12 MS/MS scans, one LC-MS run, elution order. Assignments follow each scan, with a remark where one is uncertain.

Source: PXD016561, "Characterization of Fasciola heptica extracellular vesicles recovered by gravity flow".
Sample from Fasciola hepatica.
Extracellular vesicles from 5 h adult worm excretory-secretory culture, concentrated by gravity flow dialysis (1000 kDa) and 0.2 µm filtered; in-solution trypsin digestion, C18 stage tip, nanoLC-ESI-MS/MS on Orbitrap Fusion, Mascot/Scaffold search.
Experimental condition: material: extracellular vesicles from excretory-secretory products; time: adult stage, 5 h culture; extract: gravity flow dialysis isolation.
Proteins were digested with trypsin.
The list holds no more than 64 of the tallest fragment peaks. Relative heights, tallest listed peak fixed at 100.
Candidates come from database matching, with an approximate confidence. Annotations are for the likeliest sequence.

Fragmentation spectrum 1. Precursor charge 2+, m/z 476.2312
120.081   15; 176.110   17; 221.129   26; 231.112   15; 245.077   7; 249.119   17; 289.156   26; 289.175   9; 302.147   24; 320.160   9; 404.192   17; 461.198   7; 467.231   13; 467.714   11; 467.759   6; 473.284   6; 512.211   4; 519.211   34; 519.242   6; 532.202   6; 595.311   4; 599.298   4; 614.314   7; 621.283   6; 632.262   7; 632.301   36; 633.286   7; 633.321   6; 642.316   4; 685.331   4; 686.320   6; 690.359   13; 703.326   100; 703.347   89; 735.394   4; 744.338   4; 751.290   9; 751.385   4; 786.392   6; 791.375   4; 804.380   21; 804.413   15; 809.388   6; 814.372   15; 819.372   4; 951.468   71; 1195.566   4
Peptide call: unassigned
Observed mass: 950.448 Da

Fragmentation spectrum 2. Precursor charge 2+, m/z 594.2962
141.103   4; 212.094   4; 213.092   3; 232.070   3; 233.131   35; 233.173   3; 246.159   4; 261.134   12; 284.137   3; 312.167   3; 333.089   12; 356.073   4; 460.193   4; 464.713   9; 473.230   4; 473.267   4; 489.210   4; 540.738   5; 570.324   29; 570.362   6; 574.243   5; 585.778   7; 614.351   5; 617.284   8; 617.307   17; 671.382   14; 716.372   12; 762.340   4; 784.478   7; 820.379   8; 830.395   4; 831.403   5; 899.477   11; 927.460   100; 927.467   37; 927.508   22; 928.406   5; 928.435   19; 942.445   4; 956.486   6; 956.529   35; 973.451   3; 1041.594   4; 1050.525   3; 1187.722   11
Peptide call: none found
Observed mass: 1186.578 Da

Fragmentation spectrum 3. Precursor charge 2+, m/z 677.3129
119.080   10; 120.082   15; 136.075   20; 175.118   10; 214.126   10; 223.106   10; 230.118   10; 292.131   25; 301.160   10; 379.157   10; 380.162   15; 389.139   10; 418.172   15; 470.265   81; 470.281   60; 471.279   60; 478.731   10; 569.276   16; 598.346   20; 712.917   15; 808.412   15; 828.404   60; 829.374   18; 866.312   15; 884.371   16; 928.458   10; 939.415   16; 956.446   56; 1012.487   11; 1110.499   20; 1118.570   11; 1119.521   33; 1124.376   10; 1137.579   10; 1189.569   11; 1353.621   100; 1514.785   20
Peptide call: unassigned
Observed mass: 1352.611 Da

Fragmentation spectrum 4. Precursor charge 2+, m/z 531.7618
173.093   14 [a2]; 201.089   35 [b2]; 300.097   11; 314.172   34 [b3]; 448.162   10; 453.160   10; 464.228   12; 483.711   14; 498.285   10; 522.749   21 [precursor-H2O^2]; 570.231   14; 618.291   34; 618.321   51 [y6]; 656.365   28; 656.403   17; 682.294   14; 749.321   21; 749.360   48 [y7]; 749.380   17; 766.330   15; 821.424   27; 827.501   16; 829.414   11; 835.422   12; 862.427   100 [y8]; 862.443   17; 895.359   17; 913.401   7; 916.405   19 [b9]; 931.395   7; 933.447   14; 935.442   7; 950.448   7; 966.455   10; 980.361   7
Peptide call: AELMGEEGVK
Match confidence: 70%
Observed mass: 1061.509 Da

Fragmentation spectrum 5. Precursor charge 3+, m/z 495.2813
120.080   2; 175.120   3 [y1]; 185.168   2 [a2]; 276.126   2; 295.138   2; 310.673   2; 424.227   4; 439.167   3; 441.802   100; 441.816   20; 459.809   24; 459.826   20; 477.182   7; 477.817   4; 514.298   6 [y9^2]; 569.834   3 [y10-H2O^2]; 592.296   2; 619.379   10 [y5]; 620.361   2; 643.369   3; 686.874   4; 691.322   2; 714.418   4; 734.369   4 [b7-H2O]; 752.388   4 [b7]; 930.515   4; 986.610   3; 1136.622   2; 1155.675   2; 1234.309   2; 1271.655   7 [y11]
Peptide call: IVDEPPTLPIPHR
Match confidence: 40%
Observed mass: 1482.822 Da

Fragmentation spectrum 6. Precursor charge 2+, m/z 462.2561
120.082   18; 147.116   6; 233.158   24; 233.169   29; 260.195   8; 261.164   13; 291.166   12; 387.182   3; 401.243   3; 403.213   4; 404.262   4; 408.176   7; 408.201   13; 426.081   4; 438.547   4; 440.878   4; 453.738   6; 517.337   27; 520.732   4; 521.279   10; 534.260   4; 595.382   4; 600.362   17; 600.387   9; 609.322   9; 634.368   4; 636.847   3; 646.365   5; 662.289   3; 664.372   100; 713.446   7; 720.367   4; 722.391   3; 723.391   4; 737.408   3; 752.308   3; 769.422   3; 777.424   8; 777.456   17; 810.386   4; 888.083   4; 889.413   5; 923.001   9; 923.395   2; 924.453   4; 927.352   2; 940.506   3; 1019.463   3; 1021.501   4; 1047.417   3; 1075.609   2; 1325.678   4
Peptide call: no reliable match
Observed mass: 922.498 Da

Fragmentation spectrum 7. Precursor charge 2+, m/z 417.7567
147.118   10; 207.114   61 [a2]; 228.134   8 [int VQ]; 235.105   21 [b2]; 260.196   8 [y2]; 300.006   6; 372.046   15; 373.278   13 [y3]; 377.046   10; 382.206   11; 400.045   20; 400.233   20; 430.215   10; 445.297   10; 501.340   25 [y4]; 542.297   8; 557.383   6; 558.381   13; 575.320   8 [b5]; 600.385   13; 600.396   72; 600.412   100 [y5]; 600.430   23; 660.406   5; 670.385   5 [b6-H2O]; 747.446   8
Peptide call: SFVQLLK
Match confidence: 70%
Observed mass: 833.499 Da

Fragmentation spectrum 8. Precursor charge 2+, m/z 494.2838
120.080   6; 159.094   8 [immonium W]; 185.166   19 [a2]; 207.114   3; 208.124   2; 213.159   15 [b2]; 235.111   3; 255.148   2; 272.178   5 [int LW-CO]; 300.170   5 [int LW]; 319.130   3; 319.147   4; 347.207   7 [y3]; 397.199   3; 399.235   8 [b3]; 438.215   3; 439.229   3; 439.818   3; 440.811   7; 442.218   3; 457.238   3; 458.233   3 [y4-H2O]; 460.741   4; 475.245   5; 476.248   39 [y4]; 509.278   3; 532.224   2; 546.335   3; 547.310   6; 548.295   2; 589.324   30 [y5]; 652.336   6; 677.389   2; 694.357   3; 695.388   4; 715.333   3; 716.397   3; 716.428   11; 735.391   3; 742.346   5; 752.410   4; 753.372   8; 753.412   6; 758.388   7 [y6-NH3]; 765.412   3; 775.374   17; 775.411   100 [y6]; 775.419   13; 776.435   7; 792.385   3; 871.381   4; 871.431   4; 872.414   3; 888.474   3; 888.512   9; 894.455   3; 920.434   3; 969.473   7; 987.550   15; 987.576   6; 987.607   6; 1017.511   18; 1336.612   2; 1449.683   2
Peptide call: VLWLETAR
Match confidence: 70%
Observed mass: 986.553 Da

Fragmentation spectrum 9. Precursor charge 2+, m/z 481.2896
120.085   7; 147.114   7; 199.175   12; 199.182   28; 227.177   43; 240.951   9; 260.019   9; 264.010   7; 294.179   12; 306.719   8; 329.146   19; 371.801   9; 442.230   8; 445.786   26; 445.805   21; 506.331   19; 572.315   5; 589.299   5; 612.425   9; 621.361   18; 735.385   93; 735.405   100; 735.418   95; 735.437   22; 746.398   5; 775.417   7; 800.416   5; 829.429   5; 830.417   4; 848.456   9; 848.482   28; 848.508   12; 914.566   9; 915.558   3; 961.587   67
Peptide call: unknown
Observed mass: 960.565 Da

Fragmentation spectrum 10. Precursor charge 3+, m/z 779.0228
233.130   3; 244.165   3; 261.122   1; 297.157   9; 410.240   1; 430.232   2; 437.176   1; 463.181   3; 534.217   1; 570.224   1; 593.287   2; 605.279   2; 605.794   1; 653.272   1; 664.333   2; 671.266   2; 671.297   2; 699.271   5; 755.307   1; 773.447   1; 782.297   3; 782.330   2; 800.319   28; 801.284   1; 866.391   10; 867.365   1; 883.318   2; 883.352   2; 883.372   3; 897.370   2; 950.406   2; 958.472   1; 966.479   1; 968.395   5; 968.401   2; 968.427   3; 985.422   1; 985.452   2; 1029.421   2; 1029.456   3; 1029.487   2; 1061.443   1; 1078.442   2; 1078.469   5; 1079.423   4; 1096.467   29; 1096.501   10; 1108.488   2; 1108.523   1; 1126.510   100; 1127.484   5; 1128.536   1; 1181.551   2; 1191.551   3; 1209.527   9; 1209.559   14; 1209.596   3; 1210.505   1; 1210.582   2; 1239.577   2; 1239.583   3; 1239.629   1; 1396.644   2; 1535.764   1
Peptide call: unknown
Observed mass: 2334.047 Da

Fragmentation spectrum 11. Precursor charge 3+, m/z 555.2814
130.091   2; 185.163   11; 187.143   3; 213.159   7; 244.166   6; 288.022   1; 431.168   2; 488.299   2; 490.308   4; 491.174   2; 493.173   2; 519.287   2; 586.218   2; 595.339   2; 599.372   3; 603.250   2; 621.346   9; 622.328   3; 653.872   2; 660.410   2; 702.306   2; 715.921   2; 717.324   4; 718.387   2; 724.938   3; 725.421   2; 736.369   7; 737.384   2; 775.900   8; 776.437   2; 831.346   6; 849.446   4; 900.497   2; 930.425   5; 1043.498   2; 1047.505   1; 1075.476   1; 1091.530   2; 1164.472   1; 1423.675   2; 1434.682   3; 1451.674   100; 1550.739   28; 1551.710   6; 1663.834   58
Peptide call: not identified
Observed mass: 1662.822 Da

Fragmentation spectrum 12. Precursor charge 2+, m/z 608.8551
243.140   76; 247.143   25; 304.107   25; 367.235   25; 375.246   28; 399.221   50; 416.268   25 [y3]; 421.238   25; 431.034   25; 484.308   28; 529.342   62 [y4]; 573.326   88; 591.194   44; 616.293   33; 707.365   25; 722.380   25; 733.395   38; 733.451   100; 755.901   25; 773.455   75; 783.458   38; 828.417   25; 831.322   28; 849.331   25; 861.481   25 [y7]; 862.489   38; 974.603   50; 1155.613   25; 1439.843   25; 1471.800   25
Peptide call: ELLQGFIQLR
Match confidence: 50%
Observed mass: 1215.696 Da